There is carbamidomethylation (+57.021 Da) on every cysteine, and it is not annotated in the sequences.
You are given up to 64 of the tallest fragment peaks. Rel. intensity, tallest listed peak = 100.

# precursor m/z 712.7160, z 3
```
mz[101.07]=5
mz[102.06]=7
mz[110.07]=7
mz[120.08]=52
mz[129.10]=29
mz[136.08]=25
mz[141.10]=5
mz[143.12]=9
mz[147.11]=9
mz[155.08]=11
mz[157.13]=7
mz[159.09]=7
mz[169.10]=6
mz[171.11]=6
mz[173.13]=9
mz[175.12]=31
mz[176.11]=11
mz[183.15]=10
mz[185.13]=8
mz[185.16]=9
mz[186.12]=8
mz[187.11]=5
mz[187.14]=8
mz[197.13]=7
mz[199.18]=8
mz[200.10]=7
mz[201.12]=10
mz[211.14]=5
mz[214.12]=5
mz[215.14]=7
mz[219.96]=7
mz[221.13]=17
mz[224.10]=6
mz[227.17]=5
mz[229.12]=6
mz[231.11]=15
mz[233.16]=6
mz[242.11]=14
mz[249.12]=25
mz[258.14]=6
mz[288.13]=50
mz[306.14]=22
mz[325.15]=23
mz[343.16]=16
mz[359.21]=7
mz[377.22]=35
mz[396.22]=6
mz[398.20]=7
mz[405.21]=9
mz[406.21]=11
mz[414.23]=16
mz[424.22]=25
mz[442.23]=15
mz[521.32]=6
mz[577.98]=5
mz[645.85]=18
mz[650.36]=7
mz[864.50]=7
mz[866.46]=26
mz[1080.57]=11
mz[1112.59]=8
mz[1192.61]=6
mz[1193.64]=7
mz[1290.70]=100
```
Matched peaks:
  175.12 y1
  521.32 y4
  650.36 y5
  864.50 y7
  1080.57 y9
  1290.70 y11
  645.85 y11++
  866.46 y16++
  249.12 b2
  306.14 b3
  405.21 b4
  231.11 b2-H2O
  288.13 b3-H2O
  221.13 a2
  377.22 a4
  155.08 int PG
  173.13 int TV-CO
  183.15 int PL-CO
  187.14 int TI-CO
  197.13 int VP
  201.12 int TV
  211.14 int PL
  215.14 int TI
  224.10 int PGS-H2O
  242.11 int PGS
  258.14 int TGV
  343.16 int PGST
  442.23 int PGSTV
  102.06 imm. E
  120.08 imm. F
Sequences that fit:
* FTGVPGSTVPLSETIEAFKR: 99%
PTMs: none
Molecular formula: C97H154N24O30
Theoretical neutral mass: 2135.1263 Da
Order taken from the database: F1-T2, P5-V9, P10-L11, S12-E13, T14-I15, A17-K19

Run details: Sample details: organism: Homo sapiens; material: ancient dental calculus; protein fraction: insoluble (GuHCl). The enzyme used for digestion was trypsin.